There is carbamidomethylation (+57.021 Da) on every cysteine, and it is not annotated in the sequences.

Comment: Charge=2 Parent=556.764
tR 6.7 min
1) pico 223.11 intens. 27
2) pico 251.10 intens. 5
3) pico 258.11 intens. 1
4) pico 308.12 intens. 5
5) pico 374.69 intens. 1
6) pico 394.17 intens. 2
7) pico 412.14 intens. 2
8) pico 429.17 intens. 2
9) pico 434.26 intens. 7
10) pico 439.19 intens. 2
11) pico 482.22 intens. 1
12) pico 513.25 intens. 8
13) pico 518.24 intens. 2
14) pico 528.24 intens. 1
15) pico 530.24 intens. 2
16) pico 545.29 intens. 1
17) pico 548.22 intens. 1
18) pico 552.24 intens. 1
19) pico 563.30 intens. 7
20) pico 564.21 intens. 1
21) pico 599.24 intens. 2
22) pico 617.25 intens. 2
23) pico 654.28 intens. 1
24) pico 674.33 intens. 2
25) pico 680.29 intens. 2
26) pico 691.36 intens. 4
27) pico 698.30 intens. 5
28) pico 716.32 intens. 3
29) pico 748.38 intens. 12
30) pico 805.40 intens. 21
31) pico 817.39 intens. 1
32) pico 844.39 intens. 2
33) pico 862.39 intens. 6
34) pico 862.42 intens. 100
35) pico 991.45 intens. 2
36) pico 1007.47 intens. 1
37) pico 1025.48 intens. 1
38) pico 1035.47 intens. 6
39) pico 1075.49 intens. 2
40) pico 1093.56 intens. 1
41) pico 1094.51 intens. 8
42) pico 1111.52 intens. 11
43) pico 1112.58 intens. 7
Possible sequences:
* LHGYTCFSK	toss-up, 60%
Neutral mass: 1111.513 Da
Assignments:
mz,ion
394.17,y6-H2O++
844.39,y7-H2O+
862.39,y7+

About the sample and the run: The sample was obtained from Saccharomyces cerevisiae. The proteins were cleaved with trypsin.